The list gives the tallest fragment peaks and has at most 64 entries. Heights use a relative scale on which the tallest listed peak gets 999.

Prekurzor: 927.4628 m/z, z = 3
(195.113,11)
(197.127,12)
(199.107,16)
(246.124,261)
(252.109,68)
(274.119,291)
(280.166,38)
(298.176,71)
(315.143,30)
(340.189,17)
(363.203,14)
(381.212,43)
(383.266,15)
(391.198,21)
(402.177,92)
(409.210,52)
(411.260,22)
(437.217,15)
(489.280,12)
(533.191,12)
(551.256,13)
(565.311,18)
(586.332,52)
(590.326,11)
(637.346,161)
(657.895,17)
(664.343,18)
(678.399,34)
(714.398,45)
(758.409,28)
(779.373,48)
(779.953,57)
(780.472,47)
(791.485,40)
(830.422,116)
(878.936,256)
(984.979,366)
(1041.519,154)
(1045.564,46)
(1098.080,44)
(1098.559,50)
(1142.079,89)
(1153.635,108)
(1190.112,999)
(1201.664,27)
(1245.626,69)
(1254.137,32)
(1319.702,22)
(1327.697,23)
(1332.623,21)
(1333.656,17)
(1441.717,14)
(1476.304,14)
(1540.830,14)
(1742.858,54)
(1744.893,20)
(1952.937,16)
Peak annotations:
* 637.346 = y4+
* 878.936 = y14++
* 984.979 = y16++
* 1041.519 = y17++
* 1190.112 = y20++
* 1254.137 = y21++
* 274.119 = b2+
* 402.177 = b3+
* 1245.626 = y21-NH3++
* 246.124 = a2+
* 280.166 = internal PSI-H2O
* 298.176 = internal PSI
* 315.143 = internal WQ
* 411.260 = internal PSIL
Proposed sequence: SWQPSILPDGSIFSRVEEDYLWR
Chance of being right: 0.90
Other candidates: n/a
Modified residues: none; Formula: C128H186N32O38; Calculated mass: 2779.3606 Da; Species: Mus musculus; Observed mass: 2779.367 Da; Order not fixed by the main ion series: S1-W2, P4-I6, P8-D9, G10-D19, Y20-R23

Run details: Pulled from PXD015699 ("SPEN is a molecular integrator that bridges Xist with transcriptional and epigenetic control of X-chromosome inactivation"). The sample comes from Mus musculus. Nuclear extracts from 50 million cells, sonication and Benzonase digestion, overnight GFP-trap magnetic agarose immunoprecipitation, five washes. Digestion: trypsin. Acquisition: HCD on Q Exactive HF-X.